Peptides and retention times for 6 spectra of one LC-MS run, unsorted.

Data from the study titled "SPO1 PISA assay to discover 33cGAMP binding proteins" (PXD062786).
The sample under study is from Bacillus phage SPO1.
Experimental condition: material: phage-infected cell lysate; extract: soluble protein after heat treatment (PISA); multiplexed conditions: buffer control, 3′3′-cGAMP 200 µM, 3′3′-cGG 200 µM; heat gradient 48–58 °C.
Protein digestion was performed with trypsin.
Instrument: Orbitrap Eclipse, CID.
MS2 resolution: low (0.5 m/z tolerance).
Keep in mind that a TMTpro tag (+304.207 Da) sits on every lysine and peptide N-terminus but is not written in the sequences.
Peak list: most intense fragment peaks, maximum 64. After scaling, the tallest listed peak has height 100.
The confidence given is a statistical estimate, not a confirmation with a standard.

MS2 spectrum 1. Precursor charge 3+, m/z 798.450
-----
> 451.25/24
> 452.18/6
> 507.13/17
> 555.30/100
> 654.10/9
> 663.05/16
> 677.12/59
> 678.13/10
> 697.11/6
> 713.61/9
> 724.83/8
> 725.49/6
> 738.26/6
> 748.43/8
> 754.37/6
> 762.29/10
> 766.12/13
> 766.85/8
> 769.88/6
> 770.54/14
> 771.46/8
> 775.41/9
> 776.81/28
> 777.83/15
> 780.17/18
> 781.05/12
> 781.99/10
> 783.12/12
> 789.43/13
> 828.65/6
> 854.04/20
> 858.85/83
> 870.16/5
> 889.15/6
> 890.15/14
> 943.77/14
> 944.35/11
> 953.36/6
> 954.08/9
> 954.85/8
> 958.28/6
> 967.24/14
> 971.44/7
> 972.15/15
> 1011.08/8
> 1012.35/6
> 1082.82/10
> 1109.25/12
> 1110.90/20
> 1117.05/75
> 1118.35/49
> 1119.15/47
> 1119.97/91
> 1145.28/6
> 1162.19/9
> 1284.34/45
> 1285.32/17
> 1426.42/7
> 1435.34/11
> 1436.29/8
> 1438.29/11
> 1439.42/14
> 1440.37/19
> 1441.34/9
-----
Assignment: SDFAEITTDKPEK
Match confidence: near certain, 99%
Close rivals: none
Peak labels:
451.25: y1
677.12: y3
1109.25: y4
555.30: y4^2
663.05: y6^2
1426.42: y7
713.61: y7^2
770.54: y8^2
870.16: y10^2
943.77: y11^2
507.13: b2
654.10: b3
854.04: b5
967.24: b6
1284.34: b9
858.85: b10^2
972.15: b12^2
697.11: a4
452.18: y1 M+1
678.13: y3 M+1
1285.32: b9 M+1
Retention time: 109.8 min

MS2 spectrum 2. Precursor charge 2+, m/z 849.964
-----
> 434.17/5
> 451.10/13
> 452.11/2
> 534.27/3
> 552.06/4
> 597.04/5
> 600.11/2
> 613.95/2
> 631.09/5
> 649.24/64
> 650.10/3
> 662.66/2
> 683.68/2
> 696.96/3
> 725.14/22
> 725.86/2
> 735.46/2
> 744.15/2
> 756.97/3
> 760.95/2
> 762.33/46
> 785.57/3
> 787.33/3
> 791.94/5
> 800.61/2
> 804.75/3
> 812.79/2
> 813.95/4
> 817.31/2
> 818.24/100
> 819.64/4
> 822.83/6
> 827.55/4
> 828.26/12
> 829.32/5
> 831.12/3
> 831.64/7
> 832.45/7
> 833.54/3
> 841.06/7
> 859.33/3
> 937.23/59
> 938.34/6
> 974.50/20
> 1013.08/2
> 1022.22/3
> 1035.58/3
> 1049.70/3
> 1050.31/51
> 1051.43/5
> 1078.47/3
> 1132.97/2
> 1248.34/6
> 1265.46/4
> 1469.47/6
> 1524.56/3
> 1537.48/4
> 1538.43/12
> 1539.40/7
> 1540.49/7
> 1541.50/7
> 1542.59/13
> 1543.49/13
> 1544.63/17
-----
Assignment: EM[Dioxidation]QPDIPTK
Match confidence: very likely, 90%
Close rivals: none
Peak labels:
451.10: y1
649.24: y3
762.33: y4
974.50: y6
1265.46: y8
597.04: b2
725.14: b3
937.23: b5
1050.31: b6
534.27: y2-H2O
859.33: y5-H2O
452.11: y1 M+1
650.10: y3 M+1
938.34: b5 M+1
1051.43: b6 M+1
Retention time: 78.1 min

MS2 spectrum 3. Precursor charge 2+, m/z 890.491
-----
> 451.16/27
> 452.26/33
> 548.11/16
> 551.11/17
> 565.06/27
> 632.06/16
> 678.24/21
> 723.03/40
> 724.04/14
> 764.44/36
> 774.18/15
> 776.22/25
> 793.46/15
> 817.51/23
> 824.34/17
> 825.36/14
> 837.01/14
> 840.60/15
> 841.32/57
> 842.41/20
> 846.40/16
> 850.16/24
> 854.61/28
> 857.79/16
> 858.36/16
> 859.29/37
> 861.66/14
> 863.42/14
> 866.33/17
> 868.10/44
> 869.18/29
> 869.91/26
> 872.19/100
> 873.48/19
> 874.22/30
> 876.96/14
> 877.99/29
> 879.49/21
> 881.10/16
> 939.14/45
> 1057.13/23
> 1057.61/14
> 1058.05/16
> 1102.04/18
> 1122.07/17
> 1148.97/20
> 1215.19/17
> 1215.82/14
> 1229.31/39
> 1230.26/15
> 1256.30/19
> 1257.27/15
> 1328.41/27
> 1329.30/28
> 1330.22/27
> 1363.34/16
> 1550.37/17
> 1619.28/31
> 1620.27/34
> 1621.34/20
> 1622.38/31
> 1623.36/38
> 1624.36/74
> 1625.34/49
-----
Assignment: FVGDTDYINK
Match confidence: near certain, 99%
Close rivals: none
Peak labels:
451.16: y1
565.06: y2
678.24: y3
841.32: y4
1057.13: y6
1229.31: y8
1328.41: y9
452.26: b1
551.11: b2
723.03: b4
939.14: b6
1215.19: b8
1329.30: b9
548.11: y2-NH3
824.34: b5 or y4-NH3
881.10: p-H2O^2
724.04: b4 M+1
842.41: y4 M+1
1230.26: y8 M+1
1330.22: b9 M+1
Retention time: 119.1 min

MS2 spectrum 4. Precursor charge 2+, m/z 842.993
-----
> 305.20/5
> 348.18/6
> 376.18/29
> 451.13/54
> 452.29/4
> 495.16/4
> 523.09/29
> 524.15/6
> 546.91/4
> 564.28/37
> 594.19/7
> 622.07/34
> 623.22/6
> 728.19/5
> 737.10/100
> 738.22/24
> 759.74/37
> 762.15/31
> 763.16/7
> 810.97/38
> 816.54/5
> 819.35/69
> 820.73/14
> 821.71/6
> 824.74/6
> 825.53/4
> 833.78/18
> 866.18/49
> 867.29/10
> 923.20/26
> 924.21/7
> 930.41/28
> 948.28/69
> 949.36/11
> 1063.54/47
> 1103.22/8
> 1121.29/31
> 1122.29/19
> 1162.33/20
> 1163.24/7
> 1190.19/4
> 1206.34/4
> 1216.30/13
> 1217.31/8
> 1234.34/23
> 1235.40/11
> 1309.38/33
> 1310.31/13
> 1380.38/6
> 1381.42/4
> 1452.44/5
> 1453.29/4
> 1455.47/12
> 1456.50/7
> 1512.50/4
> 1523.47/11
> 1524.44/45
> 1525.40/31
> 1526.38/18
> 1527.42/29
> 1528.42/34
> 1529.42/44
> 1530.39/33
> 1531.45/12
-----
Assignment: AFVDEGPTLK
Match confidence: near certain, 99%
Close rivals: none
Peak labels:
451.13: y1
564.28: y2
762.15: y4
819.35: y5
948.28: y6
1063.54: y7
1162.33: y8
1309.38: y9
376.18: b1
523.09: b2
622.07: b3
737.10: b4
866.18: b5
923.20: b6
1121.29: b8
1234.34: b9
930.41: y6-H2O
1103.22: b8-H2O
1216.30: b9-H2O
348.18: a1
495.16: a2
594.19: a3
1206.34: a9
833.78: p-H2O^2
452.29: y1 M+1
524.15: b2 M+1
623.22: b3 M+1
738.22: b4 M+1
763.16: y4 M+1
867.29: b5 M+1
924.21: b6 M+1
949.36: y6 M+1
1122.29: b8 M+1
1163.24: y8 M+1
1217.31: b9-H2O M+1
1235.40: b9 M+1
1310.31: y9 M+1
Retention time: 119.4 min

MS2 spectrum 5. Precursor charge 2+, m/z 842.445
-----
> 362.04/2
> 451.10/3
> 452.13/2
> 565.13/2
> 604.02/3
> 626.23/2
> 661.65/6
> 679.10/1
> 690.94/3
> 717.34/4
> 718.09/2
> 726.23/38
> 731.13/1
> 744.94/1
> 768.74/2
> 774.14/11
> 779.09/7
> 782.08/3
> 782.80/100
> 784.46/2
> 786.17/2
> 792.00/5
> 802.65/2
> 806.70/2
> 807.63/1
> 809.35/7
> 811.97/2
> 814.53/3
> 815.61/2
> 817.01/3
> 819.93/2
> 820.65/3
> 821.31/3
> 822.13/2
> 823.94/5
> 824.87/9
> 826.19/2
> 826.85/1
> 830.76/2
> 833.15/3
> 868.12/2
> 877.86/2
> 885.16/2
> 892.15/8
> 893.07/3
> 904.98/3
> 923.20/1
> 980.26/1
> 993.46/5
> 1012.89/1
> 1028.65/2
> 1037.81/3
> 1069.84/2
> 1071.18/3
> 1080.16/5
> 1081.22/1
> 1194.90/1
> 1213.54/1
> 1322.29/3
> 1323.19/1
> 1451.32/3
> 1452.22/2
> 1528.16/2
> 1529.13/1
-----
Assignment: FNNVLTSNGAEIT
Match confidence: near certain, 99%
Close rivals: none
Peak labels:
362.04: y3
604.02: y6
690.94: y7
792.00: y8
904.98: y9
779.09: b4
892.15: b5
993.46: b6
1080.16: b7
1322.29: b10
1451.32: b11
774.14: y8-H2O
833.15: p-H2O^2
893.07: b5 M+1
1081.22: b7 M+1
1323.19: b10 M+1
1452.22: b11 M+1
Retention time: 138.4 min

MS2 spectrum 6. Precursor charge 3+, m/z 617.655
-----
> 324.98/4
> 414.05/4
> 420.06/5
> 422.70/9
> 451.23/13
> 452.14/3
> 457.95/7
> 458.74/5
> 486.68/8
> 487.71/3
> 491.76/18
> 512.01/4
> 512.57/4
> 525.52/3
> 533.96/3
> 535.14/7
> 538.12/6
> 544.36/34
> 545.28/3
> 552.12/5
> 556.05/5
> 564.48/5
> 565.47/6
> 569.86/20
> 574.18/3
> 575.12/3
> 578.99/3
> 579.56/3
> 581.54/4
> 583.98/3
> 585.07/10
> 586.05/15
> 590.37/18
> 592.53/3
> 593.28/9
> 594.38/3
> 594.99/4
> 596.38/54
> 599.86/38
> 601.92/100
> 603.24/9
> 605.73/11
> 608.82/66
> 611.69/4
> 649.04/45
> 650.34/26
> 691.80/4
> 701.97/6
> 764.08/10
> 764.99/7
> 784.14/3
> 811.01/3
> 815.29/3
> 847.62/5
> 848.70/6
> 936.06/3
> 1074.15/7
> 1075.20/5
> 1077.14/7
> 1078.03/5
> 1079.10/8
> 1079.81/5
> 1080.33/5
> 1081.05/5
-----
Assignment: GPHTM[Oxidation]AGDDPTK
Match confidence: near certain, 99%
Close rivals: none
Peak labels:
451.23: y1
552.12: y2
649.04: y3
764.08: y4
596.38: b3
422.70: b5^2
486.68: b7^2
544.36: b8^2
601.92: b9^2
650.34: b10^2
452.14: y1 M+1
Retention time: 24.0 min